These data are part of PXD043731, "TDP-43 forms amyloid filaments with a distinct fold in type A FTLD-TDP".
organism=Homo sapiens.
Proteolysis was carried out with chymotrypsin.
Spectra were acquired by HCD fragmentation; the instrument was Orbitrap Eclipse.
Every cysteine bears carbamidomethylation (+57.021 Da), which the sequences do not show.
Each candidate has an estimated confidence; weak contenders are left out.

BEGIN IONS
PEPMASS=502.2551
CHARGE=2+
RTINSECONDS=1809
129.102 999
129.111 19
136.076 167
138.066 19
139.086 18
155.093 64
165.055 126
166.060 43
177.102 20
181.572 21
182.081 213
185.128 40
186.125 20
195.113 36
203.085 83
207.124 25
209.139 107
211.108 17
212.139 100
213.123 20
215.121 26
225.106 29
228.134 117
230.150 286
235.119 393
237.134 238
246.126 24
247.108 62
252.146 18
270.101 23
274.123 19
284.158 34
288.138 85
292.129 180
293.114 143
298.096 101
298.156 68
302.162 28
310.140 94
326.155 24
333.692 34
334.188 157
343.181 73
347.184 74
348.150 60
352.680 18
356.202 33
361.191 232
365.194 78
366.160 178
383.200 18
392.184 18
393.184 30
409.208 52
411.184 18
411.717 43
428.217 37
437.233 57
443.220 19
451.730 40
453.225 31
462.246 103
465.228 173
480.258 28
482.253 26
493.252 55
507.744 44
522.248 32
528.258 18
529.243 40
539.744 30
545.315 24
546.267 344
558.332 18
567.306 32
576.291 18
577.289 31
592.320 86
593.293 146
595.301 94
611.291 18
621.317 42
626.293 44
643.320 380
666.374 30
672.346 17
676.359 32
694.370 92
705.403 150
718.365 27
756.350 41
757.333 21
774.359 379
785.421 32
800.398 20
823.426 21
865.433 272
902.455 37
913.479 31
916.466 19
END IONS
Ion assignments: 136.076 (Y immonium), 182.081 (y1), 212.139 (b2-H2O), 213.123 (b2-NH3), 230.150 (b2), 292.129 (y2-H2O), 293.114 (y2-NH3), 298.156 (b5 2+), 310.140 (y2), 334.188 (int. PHV), 343.181 (b3-H2O), 361.191 (b3), 365.194 (int. HVQ), 366.160 (int. MPH), 392.184 (y3-NH3), 409.208 (y3), 411.717 (b7 2+), 443.220 (y7-NH3 2+), 451.730 (y7 2+), 462.246 (int. PHVQ), 465.228 (int. MPHV), 493.252 (p-H2O 2+), 528.258 (y4-H2O), 529.243 (y4-NH3), 546.267 (y4), 567.306 (a5), 577.289 (b5-H2O), 595.301 (b5), 626.293 (y5-NH3), 643.320 (y5), 666.374 (a6), 676.359 (b6-H2O), 694.370 (b6), 757.333 (y6-NH3), 774.359 (y6), 902.455 (y7)
Likeliest peptide: TKMPHVQY, probability 99%
Modifications: none
Elemental formula: C45H70N12O12S
Monoisotopic mass: 1002.4957 Da
Precursor error: -0.0 ppm
Bond coverage: 7 of 7
Measured neutral mass: 1002.496 Da
Stretches of unproven order: none
Apparently also in the isolation window: HCIVGRNF, charge 2, m/z 501.75; its peaks: 298.096 (b2), 411.184 (b3), 592.320 (y5), 705.403 (y6), 865.433 (y7)